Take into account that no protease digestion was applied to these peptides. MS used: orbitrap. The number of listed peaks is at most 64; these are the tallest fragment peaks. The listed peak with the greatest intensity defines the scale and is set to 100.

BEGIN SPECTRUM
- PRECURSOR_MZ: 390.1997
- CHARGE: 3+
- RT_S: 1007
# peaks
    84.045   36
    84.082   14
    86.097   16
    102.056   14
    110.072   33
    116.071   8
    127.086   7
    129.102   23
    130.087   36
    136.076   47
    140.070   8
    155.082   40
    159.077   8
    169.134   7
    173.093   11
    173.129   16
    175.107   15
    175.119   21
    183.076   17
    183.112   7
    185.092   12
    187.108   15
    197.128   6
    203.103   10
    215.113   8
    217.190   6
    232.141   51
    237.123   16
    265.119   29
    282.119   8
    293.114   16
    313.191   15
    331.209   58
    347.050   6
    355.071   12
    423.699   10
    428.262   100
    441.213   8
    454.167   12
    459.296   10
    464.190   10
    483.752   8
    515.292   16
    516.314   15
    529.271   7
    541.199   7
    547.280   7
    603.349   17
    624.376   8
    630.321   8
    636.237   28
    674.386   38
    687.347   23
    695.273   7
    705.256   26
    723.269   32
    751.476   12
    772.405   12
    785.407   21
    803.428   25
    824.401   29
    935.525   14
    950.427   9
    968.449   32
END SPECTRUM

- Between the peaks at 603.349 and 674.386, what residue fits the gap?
  Gap of 71.037 observed, consistent with residue mass 71.037 for alanine (A).

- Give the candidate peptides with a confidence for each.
  TTYEASGPSKK (prob. 0.99)

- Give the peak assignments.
  y4 (459.296) | y5 +G (516.314) | y6 +S (603.349) | y7 +A (674.386) | y8 +E (803.428) | y9++ +Y (483.752) | b2 +TT (203.103) | y1-H2O (129.102) | y1-NH3 (130.087) | b2-H2O (185.092) | a2 (175.107) | imm E-H2O (84.045) | imm K-NH3 (84.082) | imm E (102.056) | imm Y (136.076)

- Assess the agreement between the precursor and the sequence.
  Compared with the calculated m/z (390.1997), the error amounts to +0.1 ppm.

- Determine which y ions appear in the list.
  y4, y5, y6, y7, y8 and y9.